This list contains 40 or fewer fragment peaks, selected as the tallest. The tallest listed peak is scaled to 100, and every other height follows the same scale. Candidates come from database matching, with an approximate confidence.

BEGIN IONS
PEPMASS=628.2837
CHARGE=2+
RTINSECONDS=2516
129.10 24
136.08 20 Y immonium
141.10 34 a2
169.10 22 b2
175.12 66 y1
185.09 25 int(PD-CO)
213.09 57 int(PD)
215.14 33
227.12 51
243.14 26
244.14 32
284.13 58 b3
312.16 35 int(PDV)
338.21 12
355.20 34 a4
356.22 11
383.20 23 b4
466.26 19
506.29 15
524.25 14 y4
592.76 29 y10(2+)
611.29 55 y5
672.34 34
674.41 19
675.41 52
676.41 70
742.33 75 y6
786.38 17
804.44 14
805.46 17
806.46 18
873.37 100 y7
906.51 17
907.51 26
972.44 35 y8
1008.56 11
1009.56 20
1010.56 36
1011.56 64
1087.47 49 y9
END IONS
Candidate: APDVMMSAYDR, probability 99%
Mods: none
Molecular formula: C52H82N14O18S2
Calculated monoisotopic mass: 1254.5373 Da
Error: +12.4 ppm
Intensity explained: 53%
Bonds covered: 8 of 10
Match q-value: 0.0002
Neutral mass: 1254.553 Da

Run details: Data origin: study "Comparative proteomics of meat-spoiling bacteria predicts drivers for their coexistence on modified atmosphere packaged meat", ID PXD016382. Five meat-spoiling bacteria (Brochothrix thermosphacta and four lactic acid bacteria of the genera Carnobacterium and Leuconostoc) were grown in a meat simulation medium under constant aeration with air, 100% N2, 30% CO2/70% O2 or 30% CO2/70% N2. The study asks how oxygen and carbon dioxide reshape each species' proteome, using label-free quantitative proteomics of exponential-phase cells from triplicate cultures. Digestion protease: trypsin. MS instrument: Q Exactive HF-X | fragmentation: HCD.